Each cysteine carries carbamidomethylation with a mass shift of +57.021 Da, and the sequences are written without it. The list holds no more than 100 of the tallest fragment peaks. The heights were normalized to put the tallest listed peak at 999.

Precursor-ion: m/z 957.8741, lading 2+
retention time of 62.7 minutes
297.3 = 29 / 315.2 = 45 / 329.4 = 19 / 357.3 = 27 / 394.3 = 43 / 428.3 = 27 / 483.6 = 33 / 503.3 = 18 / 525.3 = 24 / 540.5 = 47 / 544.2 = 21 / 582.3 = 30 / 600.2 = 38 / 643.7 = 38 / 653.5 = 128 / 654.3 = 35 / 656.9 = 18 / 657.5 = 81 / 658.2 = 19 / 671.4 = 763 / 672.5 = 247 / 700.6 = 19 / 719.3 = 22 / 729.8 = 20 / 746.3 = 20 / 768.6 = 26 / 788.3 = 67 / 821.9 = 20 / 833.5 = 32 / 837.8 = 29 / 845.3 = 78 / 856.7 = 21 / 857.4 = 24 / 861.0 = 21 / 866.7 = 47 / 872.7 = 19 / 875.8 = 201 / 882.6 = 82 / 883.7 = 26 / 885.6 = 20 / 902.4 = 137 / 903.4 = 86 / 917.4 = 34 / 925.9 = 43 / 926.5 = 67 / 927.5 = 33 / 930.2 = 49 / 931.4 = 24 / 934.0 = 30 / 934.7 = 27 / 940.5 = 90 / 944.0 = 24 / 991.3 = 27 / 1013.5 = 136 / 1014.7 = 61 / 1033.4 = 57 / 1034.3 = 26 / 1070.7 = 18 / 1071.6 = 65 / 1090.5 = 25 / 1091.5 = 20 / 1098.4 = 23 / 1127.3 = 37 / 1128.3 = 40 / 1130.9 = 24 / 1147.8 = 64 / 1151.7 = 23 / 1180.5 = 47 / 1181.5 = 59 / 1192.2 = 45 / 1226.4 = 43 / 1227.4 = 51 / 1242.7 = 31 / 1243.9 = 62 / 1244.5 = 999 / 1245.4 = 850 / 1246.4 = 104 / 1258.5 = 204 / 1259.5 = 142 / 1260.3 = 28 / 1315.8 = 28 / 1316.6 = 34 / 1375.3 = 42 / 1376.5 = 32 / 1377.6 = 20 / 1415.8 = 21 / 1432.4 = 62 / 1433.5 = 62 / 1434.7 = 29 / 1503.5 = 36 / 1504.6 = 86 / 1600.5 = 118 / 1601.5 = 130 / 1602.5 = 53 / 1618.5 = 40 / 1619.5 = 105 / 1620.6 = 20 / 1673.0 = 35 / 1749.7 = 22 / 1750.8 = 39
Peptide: KDAPAGMPGGMGGMGGMDMM[Oxidation] (about even) or KDAPAGMPGGMGGMGGMDM[Oxidation]M (less likely) or KDAPAGMPGGMGGMGGM[Oxidation]DMM (less likely)
Taxon: Rhizobium leguminosarum
Explained peaks, assuming the first: 600.2 y5 | 788.3 y7 | 845.3 y8 | 902.4 y9 | 1033.4 y10 | 1090.5 y11 | 1244.5 y13 | 1600.5 y17 | 315.2 b3 | 671.4 b7 | 882.6 b10 | 1013.5 b11 | 1258.5 b14 | 1315.8 b15 | 1749.7 b19 | 525.3 y4-H2O | 582.3 y5-H2O | 394.3 b4-H2O | 653.5 b7-H2O | 672.5 b7 13C | 883.7 b10 13C | 903.4 y9 13C | 1034.3 y10 13C | 1091.5 y11 13C | 1245.4 y13 13C | 1259.5 b14 13C | 1601.5 y17 13C

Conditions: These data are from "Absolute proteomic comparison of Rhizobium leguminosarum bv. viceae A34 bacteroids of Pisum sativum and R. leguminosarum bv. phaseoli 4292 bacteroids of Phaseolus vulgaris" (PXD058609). Sample details: material: root nodule bacteroids. The sample was digested using trypsin. Instrument used: LTQ Orbitrap. Fragmentation used: CID. MS2 resolution: low (0.5 m/z tolerance).